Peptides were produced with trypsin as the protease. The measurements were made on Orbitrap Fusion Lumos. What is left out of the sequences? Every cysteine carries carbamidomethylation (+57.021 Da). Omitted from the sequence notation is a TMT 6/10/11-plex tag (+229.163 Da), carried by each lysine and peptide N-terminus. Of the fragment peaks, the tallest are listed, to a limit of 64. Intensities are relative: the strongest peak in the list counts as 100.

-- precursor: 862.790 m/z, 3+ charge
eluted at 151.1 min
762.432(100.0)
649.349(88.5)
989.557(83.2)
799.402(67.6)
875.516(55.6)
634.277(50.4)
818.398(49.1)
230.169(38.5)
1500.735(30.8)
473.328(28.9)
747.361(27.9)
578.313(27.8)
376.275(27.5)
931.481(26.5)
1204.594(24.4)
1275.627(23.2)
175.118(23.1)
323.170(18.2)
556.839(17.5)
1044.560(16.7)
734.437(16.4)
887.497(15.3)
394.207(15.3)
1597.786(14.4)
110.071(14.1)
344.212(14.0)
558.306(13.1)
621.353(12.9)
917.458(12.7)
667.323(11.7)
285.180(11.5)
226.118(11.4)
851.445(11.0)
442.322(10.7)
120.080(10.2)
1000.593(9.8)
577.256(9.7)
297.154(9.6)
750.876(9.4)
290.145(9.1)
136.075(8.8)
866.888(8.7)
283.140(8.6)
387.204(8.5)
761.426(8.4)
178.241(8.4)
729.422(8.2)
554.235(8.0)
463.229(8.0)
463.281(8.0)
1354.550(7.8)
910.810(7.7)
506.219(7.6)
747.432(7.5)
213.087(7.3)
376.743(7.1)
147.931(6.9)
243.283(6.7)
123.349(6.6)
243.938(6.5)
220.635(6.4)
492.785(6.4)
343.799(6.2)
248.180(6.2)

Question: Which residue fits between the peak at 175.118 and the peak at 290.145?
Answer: The spacing comes out at 115.027. That corresponds to aspartate (D), residue mass 115.027.

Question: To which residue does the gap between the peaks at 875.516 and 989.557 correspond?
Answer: Gap of 114.041 observed, consistent with residue mass 114.043 for asparagine (N).

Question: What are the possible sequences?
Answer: NFSAIINPPQACILAIGASEDR
Probability: 0.99

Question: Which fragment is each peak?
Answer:
120.080 → Imm-F
175.118 → y1
226.118 → internal-PQ
230.169 → whole tag
290.145 → y2
297.154 → internal-PQA
323.170 → internal-PPQ
344.212 → b1
387.204 → internal-CIL
394.207 → internal-PPQA
463.281 → a2
506.219 → y4
554.235 → internal-PPQAC
577.256 → y5
578.313 → b3
621.353 → a4
634.277 → y6
649.349 → b4
667.323 → internal-PPQACI
734.437 → a5
747.361 → y7
750.876 → y14²⁺
762.432 → b5
799.402 → y15²⁺
818.398 → y8
875.516 → b6
931.481 → y9
989.557 → b7
1044.560 → y10
1204.594 → y11
1275.627 → y12
1500.735 → y14
1597.786 → y15